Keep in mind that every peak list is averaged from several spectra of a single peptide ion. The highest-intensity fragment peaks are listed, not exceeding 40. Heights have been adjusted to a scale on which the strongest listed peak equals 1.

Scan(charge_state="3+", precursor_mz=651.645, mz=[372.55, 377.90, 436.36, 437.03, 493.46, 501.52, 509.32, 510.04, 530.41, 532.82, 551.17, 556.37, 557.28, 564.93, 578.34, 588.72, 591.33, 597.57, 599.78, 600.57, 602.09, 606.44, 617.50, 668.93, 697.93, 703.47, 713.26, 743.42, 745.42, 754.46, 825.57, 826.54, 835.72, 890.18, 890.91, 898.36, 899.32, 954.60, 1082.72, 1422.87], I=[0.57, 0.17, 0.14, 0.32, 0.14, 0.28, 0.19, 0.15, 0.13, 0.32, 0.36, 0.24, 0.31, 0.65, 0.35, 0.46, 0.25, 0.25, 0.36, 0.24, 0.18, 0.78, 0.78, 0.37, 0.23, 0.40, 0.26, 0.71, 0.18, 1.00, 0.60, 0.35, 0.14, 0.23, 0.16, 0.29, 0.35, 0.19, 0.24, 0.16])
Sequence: [TMT6plex]-C[Carbamidomethyl]SEHQEQAHSVQQR [secure]
Modifications: a TMT 6/10/11-plex tag on the N-terminus and carbamidomethylation on C1; Molecular formula: C75[13C]4H126N27[15N]O28S; Share of listed intensity explained: 54%; Order not shown by the fragments: C1-H4, E6-Q7, V11-Q12
Annotation:
| m/z | ion |
|---|---|
| 754.46 | y6 |
| 617.50 | y5 |
| 743.42 | b4 |
| 564.93 | b7^2+ |
| 825.57 | y7 |
| 372.55 | b4^2+ |
| 703.47 | b10-H2O^2+ |
| 668.93 | b9^2+ |
| 551.17 | b12^3+ |
| 826.54 | y7 isotope |
| 578.34 | a3 |
| 591.33 | b8-H2O^2+ |
| 1082.72 | y9 |
| 890.18 | b13^2+ |
| 377.90 | y6^2+ |
| 436.36 | b5^2+ |
| 530.41 | y4 |

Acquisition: Sample species: Zea mays. Fragmentation used: CID. Expect fragment mass errors of up to 0.5 m/z.